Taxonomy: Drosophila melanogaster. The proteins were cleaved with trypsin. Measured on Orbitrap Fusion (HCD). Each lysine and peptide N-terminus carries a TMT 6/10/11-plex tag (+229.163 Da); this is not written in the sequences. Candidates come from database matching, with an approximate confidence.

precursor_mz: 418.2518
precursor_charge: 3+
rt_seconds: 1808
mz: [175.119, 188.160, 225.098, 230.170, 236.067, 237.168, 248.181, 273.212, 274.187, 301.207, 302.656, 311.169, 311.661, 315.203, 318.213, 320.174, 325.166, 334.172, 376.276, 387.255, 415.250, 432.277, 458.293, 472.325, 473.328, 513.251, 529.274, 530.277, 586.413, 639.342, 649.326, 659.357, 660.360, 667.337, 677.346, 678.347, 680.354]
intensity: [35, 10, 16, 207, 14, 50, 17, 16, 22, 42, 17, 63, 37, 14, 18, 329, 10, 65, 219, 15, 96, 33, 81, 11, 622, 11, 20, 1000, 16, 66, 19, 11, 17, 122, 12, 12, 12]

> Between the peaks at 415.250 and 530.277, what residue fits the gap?
The peaks are 115.027 apart, matching aspartate (D) with residue mass 115.027.

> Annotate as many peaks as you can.
y1: 376.28
y2: 473.33
y2²⁺: 237.17
y3: 586.41
b1: 301.21
b2: 415.25
b3: 530.28
b4: 667.34
b4²⁺: 334.17
b3-NH3: 513.25
b4-H2O: 649.33
b4-H2O²⁺: 325.17
a1: 273.21
a2: 387.26
a4: 639.34
intact tag: 230.17

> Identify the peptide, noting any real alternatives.
ANDHLPK, probability 99%

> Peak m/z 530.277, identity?
The ion at m/z 530.277 is b3, corresponding to the first 3 residues (AND), charge 1+.

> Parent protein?
EG:103E12.2 protein (EG:103E12.2, Q9NF33), residues 71 to 77; number of other genes with the same peptide: 1.

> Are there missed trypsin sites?
Missed sites: 0.

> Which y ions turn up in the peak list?
y1, y2 and y3.